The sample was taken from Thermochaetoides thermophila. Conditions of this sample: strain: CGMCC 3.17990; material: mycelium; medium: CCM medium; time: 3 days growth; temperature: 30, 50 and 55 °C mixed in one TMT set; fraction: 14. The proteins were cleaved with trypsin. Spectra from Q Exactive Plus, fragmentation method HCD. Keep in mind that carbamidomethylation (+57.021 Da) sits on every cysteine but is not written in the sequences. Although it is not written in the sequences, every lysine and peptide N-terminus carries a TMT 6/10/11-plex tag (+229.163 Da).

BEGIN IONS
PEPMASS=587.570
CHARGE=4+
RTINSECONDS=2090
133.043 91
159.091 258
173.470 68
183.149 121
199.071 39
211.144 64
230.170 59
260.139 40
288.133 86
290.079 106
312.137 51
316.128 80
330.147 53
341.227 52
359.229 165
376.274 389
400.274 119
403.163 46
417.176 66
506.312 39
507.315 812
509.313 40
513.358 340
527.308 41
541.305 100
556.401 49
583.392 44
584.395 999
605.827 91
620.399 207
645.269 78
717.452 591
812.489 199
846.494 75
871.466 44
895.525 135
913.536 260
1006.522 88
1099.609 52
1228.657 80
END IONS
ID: GILAPMTWEICEPLMK
Match probability: 0.99
Modifications: only the fixed ones
Calculated mass: 2346.2555 Da
Bonds covered: 13 of 15
From protein: Saccharopine dehydrogenase [NADP(+), L-glutamate-forming] (CTHT_0065790, G0SGC1)
Neutral mass: 2346.251 Da
Matched peaks: y(1) at 376.27 | y(2) at 507.32 | y(3) at 620.40 | y(4) at 717.45 | y(4)²⁺ at 359.23 | y(5) at 846.49 | y(6) at 1006.52 | b(2) at 400.27 | b(3) at 513.36 | b(4) at 584.40 | b(6) at 812.49 | b(7) at 913.54 | b(8) at 1099.61 | b(9) at 1228.66 | b(7)-H2O at 895.53 | a(4) at 556.40 | int(PL-CO) at 183.15 | int(PL) at 211.14 | int(TW-CO) at 260.14 | int(TW) at 288.13 | int(CE) at 290.08 | int(PMT-H2O) at 312.14 | int(WE) at 316.13 | int(PMT) at 330.15 | int(EIC) at 403.16 | int(TWE) at 417.18 | int(PMTWE) at 645.27 | Imm-C(cam) at 133.04 | Imm-W at 159.09 | cleaved tag at 230.17